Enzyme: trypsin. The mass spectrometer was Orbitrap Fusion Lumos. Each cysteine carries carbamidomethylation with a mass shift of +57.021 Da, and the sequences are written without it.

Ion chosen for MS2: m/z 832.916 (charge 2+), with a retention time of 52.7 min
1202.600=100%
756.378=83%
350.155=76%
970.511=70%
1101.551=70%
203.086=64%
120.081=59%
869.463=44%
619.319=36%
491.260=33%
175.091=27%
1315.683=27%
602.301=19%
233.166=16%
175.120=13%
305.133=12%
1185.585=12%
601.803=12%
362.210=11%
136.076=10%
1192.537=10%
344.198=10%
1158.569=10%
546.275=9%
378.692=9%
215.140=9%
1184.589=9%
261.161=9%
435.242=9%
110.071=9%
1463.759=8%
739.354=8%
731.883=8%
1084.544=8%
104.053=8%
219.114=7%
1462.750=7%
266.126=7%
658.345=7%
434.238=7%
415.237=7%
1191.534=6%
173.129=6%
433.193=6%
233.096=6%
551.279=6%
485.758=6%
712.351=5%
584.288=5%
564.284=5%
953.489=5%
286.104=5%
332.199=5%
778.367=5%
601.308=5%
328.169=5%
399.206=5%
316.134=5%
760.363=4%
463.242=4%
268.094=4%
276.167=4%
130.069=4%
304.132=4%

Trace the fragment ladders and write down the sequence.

Taking the precursor at m/z 832.916 with its charge of 2+, we get a neutral mass of 1663.817 Da.

y ions in order from the C-terminus, measured from water plus a proton (19.018):
y1 175.120: +156.102 = R
y2 276.167: +101.047 = T
y4 434.238: +158.071 = a gap that fits A + S, or G + T (order open)
y5 491.260: +57.022 = G
y6 619.319: +128.059 = Q
y7 756.378: +137.059 = H
y8 869.463: +113.085 = L/I
y9 970.511: +101.048 = T
y10 1101.551: +131.040 = M
y11 1202.600: +101.049 = T
y12 1315.683: +113.083 = L/I
y13 1462.750: +147.067 = F
Subtracting the last y ion from MH+: 202.07 = a gap that fits A + M, or D + S (order open)

In the b series, reading runs from the N-terminus and begins at a proton (1.007):
b2 203.086: +202.079 = a gap that fits A + M, or D + S, or T + T (order open)
b3 350.155: +147.069 = F
b4 463.242: +113.087 = L/I
b5 564.284: +101.042 = T

So far the sequence reads <gap 202.079>FLTMTLHQG<gap 158.071>TR, with masses in place of the unread parts. Any L could be I.

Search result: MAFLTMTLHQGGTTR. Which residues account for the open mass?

202.079: MA, 202.078 by calculation
158.071: GT, 158.069 by calculation
The whole peptide comes to 1663.817 Da, against 1663.817 measured.

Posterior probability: 99%
What each peak is:
175.120	y(1)
276.167	y(2)
434.238	y(4)
491.260	y(5)
619.319	y(6)
756.378	y(7)
378.692	y(7)^2
869.463	y(8)
970.511	y(9)
485.758	y(9)^2
1101.551	y(10)
551.279	y(10)^2
1202.600	y(11)
601.803	y(11)^2
1315.683	y(12)
658.345	y(12)^2
1462.750	y(13)
731.883	y(13)^2
203.086	b(2)
350.155	b(3)
463.242	b(4)
564.284	b(5)
601.308	y(6)-H2O
739.354	y(7)-NH3
953.489	y(9)-NH3
1184.589	y(11)-H2O
546.275	b(5)-H2O
778.367	b(7)-H2O
175.091	a(2)
435.242	a(4)
215.140	int(LT)
219.114	int(AF)
233.096	int(TM)
233.166	int(FL-CO)
261.161	int(FL)
266.126	int(HQ)
332.199	int(AFL)
344.198	int(FLT-H2O)
362.210	int(FLT)
104.053	imm M
110.071	imm H
120.081	imm F
1185.585	y(11)-H2O iso1
1463.759	y(13) iso1